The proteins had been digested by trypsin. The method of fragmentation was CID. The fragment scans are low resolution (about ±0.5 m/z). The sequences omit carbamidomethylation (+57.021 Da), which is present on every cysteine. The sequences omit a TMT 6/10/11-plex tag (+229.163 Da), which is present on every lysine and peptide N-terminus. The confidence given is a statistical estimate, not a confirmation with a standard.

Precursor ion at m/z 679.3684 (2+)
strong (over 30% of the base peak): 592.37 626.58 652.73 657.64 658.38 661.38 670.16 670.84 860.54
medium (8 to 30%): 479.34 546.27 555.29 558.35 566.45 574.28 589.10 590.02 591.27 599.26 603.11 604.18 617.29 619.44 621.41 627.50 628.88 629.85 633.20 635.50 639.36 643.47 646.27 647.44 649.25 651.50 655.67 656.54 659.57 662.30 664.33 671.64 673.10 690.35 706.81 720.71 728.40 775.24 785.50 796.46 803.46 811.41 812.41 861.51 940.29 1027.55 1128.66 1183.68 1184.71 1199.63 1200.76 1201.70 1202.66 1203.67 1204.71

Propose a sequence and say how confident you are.
TGSSGALGPPER (confidence 0.99)

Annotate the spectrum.
y5: 555.29
b5: 619.44
precursor-H2O^2: 670.16
b6: 690.35
b7-H2O: 785.50
y8: 796.46
b7: 803.46
b8: 860.54
b8 M+1: 861.51
y11: 1027.55
b11: 1183.68
b11 M+1: 1184.71

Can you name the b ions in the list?
b5, b6, b7, b8 and b11.

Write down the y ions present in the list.
y5, y8 and y11.

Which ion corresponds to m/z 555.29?
The peak at m/z 555.29 is the ion y5, which here means the last 5 residues (GPPER), charge 1+.